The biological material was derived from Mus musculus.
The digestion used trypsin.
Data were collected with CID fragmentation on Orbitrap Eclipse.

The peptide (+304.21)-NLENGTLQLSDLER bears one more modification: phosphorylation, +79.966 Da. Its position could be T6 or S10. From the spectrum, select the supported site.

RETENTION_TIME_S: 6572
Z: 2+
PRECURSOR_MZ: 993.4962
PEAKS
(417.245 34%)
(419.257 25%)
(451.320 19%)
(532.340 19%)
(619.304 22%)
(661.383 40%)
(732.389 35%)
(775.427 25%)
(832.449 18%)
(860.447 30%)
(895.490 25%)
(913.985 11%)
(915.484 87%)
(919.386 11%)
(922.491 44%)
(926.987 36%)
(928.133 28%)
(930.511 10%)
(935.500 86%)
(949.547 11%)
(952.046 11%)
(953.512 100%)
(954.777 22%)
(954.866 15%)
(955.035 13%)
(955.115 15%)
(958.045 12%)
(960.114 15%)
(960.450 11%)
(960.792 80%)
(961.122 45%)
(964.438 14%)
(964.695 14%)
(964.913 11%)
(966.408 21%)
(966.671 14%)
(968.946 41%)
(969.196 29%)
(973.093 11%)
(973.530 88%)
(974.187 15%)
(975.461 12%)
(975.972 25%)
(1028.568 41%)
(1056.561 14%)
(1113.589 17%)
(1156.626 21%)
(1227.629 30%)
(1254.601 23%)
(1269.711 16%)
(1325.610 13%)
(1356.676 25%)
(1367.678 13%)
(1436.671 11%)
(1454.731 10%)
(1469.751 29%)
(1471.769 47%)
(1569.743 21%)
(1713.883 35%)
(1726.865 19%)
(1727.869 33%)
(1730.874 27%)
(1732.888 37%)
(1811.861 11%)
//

With the modification on T6 there is a fit to y6 at 732.389, y7 at 860.447 and y8 at 973.530; with it on S10 there is not. Localized to T6: (+304.21)-NLENGT(+79.97)LQLSDLER.

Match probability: 99%
Peak assignments: 417.245 (y3), 419.257 (b1), 532.340 (b2), 619.304 (y5), 661.383 (b3), 732.389 (y6), 775.427 (b4), 832.449 (b5), 860.447 (y7), 915.484 (b6-H3PO4), 973.530 (y8), 1028.568 (b7-H3PO4), 1056.561 (y9-H3PO4), 1113.589 (y10-H3PO4), 1156.626 (b8-H3PO4), 1227.629 (y11-H3PO4), 1254.601 (b8), 1269.711 (b9-H3PO4), 1325.610 (y11), 1356.676 (y12-H3PO4), 1367.678 (b9), 1454.731 (b10), 1469.751 (y13-H3PO4), 1471.769 (b11-H3PO4), 1569.743 (b11), 1713.883 (b13-H3PO4), 1811.861 (b13)